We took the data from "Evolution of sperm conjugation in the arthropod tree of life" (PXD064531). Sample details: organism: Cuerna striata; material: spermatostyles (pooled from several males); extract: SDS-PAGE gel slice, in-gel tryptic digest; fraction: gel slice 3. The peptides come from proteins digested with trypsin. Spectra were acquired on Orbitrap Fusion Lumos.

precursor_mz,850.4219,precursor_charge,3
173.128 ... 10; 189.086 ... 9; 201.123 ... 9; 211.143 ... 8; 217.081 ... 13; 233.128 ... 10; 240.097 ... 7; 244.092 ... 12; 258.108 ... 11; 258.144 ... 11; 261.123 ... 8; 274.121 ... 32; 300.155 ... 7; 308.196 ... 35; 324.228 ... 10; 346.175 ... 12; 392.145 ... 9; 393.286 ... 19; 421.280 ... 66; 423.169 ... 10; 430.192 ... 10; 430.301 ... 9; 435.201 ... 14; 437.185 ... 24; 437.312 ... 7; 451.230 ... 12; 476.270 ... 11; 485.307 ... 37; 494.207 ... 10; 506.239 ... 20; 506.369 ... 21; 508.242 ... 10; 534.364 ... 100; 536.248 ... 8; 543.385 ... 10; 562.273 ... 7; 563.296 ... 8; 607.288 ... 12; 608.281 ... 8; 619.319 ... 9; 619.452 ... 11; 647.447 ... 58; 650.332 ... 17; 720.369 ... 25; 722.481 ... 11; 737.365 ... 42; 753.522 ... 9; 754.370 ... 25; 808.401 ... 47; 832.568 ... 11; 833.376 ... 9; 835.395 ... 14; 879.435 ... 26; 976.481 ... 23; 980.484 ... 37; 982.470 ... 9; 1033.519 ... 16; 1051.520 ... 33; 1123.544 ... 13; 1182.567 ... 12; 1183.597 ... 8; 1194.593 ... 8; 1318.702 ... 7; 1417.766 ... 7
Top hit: SLNDIDLVEINEAFGAQTLAC[Carbamidomethyl]QK - 0.90
Calculated mass: 2548.2479 Da; Precursor error: -1.6 ppm; Intensity explained: 21%; Backbone bonds with an ion: 9 of 22; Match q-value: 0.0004; From protein: Thiolase N-terminal domain-containing protein (g.26130, A0A1B6GZ17); Protein positions: 312-334
Fragment matches:
435.201 y3
506.239 y4
619.319 y5
720.369 y6
976.481 y9
1123.544 y10
562.273 y10²⁺
1194.593 y11
201.123 b2
430.192 b4
258.144 y2-NH3
451.230 y8-H2O²⁺
1051.520 y19-H2O²⁺
754.370 b7-NH3
982.470 b9-NH3
173.128 a2
Probable second peptide in the scan: LC[Carbamidomethyl]YVALDFEQEMATAASSSSLEK (3+, m/z 850.73): b2 274.121, b3 437.185, y4 476.270, b4 536.248, b5 607.288, y6 650.332, y7 737.365, y8 808.401, b7 835.395, y9 879.435, y10 980.484, y12 1182.567